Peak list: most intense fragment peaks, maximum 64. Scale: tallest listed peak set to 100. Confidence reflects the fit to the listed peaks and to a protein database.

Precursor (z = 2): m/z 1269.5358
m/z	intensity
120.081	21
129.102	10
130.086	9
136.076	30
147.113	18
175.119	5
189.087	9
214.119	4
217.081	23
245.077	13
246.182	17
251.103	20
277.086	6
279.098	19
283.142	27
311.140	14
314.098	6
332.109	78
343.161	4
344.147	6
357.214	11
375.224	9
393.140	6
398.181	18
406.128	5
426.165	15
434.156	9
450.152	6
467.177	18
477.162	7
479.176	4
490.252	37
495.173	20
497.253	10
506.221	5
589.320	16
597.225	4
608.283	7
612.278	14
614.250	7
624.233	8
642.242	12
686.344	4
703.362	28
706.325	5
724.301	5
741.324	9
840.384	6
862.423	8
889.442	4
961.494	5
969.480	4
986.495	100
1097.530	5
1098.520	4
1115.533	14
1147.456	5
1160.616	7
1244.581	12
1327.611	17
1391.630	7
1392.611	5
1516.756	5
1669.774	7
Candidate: SEDYFYDNLM[Oxidation]EEPWNVDEVK
Confidence: 0.99
Mods: oxidation on M10
Precursor error: -0.4 ppm
Matched intensity: 85%
Bond coverage: 15 of 19
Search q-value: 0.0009
Protein: SFRICE_027010 (SFRICE_027010, A0A2H1WSG9)
Taxon: Spodoptera frugiperda
Neutral mass: 2537.057 Da
Labelled peaks: 120.081 = Imm-F, 129.102 = y_1-18, 130.086 = y_1-17, 136.076 = Imm-Y, 147.113 = y_1, 189.087 = a_2, 214.119 = internal NV, 217.081 = b_2, 245.077 = internal ED, 246.182 = y_2, 251.103 = internal DY-28, 277.086 = internal M[Oxidation]E, 279.098 = internal DY, 311.140 = internal YF, 314.098 = b_3-18, 332.109 = b_3, 343.161 = internal DNL, 344.147 = internal VDE, 357.214 = y_3-18, 375.224 = y_3, 393.140 = internal YDN, 398.181 = internal PWN, 406.128 = internal M[Oxidation]EE, 426.165 = internal DYF, 467.177 = a_4, 477.162 = b_4-18, 490.252 = y_4, 495.173 = b_4, 497.253 = internal PWNV, 589.320 = y_5, 612.278 = internal PWNVD, 614.250 = a_5, 624.233 = b_5-18, 642.242 = b_5, 703.362 = y_6, 741.324 = internal PWNVDE, 889.442 = y_7, 986.495 = y_8, 1097.530 = y_9-18, 1098.520 = y_9-17, 1115.533 = y_9, 1147.456 = b_9, 1244.581 = y_10, 1327.611 = y_11-64, 1669.774 = y_14-64

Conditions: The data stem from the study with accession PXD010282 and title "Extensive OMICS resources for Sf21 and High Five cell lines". Species in the dataset: Spodoptera frugiperda and Trichoplusia ni. Digestion protease: trypsin. Fragment m/z values are singly charged equivalents where a charge could be assigned, and as recorded otherwise.